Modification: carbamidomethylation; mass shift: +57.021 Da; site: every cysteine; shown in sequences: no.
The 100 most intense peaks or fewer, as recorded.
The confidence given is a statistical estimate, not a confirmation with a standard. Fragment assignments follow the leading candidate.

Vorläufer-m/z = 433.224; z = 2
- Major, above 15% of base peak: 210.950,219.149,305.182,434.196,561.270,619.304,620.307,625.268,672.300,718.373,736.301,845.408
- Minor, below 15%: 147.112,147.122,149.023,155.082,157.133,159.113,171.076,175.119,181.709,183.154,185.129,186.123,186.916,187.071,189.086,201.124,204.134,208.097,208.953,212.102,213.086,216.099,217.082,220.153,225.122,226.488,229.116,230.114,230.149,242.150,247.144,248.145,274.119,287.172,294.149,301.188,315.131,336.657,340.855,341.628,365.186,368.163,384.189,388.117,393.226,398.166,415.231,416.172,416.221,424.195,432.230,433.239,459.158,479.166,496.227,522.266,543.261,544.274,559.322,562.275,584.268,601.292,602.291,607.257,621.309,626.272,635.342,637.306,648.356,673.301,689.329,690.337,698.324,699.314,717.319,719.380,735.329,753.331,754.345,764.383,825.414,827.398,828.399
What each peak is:
| m/z | ion |
|---|---|
| 147.11 | y1 |
| 204.13 | y2 |
| 305.18 | y3 |
| 619.30 | y6 |
| 718.37 | y7 |
| 247.14 | b2 |
| 561.27 | b5 |
| 186.12 | y2-H2O |
| 287.17 | y3-H2O |
| 415.23 | y4-H2O |
| 544.27 | y5-H2O |
| 601.29 | y6-H2O |
| 543.26 | b5-H2O |
| 219.15 | a2 |
| 187.07 | internal GE |
| 212.10 | internal QT-H2O |
| 230.11 | internal QT |
| 315.13 | internal GEQ |
| 220.15 | a2 13C |
| 248.15 | b2 13C |
| 562.28 | b5 13C |
| 620.31 | y6 13C |
| 621.31 | y6 13C2 |
| 719.38 | y7 13C |
Rank 1: FVGEQTGK
Posterior probability: 0.99
Modified residues: none | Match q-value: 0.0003 | Source protein: DNA ligase (ligA, Q6MRL9) | Protein positions: 539-546 | Observed mass: 864.433 Da
Apparently also in the isolation window: LQEMAM[+15.9949]K/2 at m/z 433.71, with b2 242.15, y2 294.15, y3 365.19, y4 496.23, y5 625.27, y6 753.33

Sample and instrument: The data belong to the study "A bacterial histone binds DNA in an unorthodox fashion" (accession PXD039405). Sample conditions: organism: Bdellovibrio bacteriovorus; material: cells; extract: whole cell extract; method: Q Exactive, HCD, 120 min gradient. The enzyme used for digestion was trypsin. The fragments were produced by HCD.